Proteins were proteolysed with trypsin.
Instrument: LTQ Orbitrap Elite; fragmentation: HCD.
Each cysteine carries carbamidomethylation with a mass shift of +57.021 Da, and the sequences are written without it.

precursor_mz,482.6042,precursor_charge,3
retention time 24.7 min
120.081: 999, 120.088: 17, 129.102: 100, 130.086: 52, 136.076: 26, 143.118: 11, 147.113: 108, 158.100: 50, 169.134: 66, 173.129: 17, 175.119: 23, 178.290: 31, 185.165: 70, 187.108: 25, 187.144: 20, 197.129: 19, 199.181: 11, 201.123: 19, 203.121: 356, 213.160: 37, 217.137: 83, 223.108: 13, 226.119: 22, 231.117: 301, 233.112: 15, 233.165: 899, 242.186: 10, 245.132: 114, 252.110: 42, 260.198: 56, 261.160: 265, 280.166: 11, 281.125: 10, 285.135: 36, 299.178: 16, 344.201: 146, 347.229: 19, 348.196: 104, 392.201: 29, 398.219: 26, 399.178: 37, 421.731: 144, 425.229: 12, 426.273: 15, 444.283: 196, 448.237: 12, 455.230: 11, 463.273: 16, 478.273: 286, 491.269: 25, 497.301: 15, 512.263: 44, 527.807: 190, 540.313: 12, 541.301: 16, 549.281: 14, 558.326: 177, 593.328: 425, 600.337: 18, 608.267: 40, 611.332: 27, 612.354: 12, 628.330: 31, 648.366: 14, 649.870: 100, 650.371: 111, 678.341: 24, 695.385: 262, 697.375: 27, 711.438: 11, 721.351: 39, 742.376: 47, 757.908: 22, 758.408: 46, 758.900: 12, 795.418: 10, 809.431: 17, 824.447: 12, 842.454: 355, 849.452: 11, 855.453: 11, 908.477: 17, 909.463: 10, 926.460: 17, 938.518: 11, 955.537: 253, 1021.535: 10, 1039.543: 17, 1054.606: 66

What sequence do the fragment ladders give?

The precursor appears at m/z 482.6042 with charge 3+; its neutral mass is 1444.791 Da.

Reading the y ions from the C-terminus, with water plus a proton (19.018) as the start:
y1 147.113: +128.095 = K
y2 260.198: +113.085 = L/I
y3 347.229: +87.031 = S
y4 444.283: +97.054 = P
y5 558.326: +114.043 = N
y6 695.385: +137.059 = H
y7 842.454: +147.069 = F
y8 955.537: +113.083 = L/I
y9 1054.606: +99.069 = V
MH+ - last y ion: 391.19 = an unresolved gap

b series, read from the N-terminus, starting from a proton (1.007):
b2 261.160: +260.153 = a gap that may be F + L/I (this step gives no order)
b3 392.201: +131.041 = M
b4 491.269: +99.068 = V

Combined: [260.153]MVLFHNPSLK. These steps give only the mass of each gap. Leu and Ile weigh the same, so both are written L.

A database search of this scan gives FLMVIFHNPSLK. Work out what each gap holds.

The gap of 260.153 is FL, calculated 260.152.
Whole peptide: calculated 1444.790 Da, measured 1444.791.

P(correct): 99%
Labelled peaks:
120.081 immonium F
233.165 a2
593.328 y10++
203.121 internal-MV-CO
842.454 y7
231.117 internal-MV
478.273 y8++
261.160 b2
695.385 y6
955.537 y8
444.283 y4
527.807 y9++
558.326 y5
344.201 internal-LMV
421.731 y7++
245.132 internal-LM
650.371 y11++ M+1
147.113 y1
348.196 y6++
649.870 y11++
129.102 y1-H2O
217.137 internal-LM-CO
185.165 internal-VI-CO
1054.606 y9
260.198 y2
130.086 y1-NH3
512.263 internal-IFHN
252.110 internal-HN
213.160 internal-VI
399.178 internal-FHN
285.135 internal-FH
392.201 b3
398.219 internal-IFH
491.269 b4
201.123 internal-SL
347.229 y3
173.129 internal-SL-CO
541.301 y5-NH3
463.273 a4
426.273 y4-H2O
540.313 y5-H2O
824.447 y7-H2O
938.518 y8-NH3
242.186 y2-H2O